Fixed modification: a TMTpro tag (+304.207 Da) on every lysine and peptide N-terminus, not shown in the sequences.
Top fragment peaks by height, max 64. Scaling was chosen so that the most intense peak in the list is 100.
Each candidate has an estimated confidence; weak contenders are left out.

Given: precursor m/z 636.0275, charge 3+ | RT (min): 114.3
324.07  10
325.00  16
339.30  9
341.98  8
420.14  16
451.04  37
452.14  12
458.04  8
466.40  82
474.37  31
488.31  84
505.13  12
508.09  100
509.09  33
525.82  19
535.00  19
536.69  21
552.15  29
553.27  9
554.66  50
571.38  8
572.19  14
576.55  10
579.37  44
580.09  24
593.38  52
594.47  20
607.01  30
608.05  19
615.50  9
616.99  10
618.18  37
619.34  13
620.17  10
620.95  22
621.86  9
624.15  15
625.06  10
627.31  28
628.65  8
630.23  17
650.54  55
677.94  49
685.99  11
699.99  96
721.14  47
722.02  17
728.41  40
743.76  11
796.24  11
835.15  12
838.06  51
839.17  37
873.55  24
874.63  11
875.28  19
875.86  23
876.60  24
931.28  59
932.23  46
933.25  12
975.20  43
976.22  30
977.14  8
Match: DVDGFHPLNVGK
Certainty: 99%
Modified residues: only the fixed ones
Precursor mass error: +0.1 ppm
Backbone bonds with an ion: 8 of 11
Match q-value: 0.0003
Neutral mass: 1905.061 Da
Residues whose order the peaks leave open: V2-F5
Identified fragments: 451.04 -> y1, 452.14 -> y1 isotope, 466.40 -> y6 2+, 488.31 -> b6 2+, 508.09 -> y2, 509.09 -> y2 isotope, 536.69 -> b7 2+, 593.38 -> b8 2+, 607.01 -> y3, 628.65 -> y9-NH3 2+, 650.54 -> b9 2+, 699.99 -> b10 2+, 721.14 -> y4, 722.02 -> y4 isotope, 728.41 -> b11 2+, 743.76 -> y11 2+, 838.06 -> b5, 931.28 -> y6, 975.20 -> b6, 976.22 -> b6 isotope

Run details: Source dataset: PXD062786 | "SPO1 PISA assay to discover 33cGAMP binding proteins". The sample under study is from Bacillus phage SPO1. The study asks which proteins in Bacillus phage SPO1-infected cell lysate bind the bacterial immune signal 3′3′-cGAMP, as part of discovering the anti-CBASS protein Acb4. Lysates were incubated with buffer, 3′3′-cGAMP or 3′3′-cGG, heated across a temperature gradient, and the soluble proteins were compared by TMT-multiplexed proteome integral solubility alteration (PISA) proteomics. Experimental condition: material: phage-infected cell lysate; extract: soluble protein after heat treatment (PISA); multiplexed conditions: buffer control, 3′3′-cGAMP 200 µM, 3′3′-cGG 200 µM; heat gradient 48–58 °C. The proteins had been digested by trypsin. Note that the data were acquired on Orbitrap Eclipse with CID fragmentation. Low-resolution MS/MS; allow 0.5 m/z on fragment masses.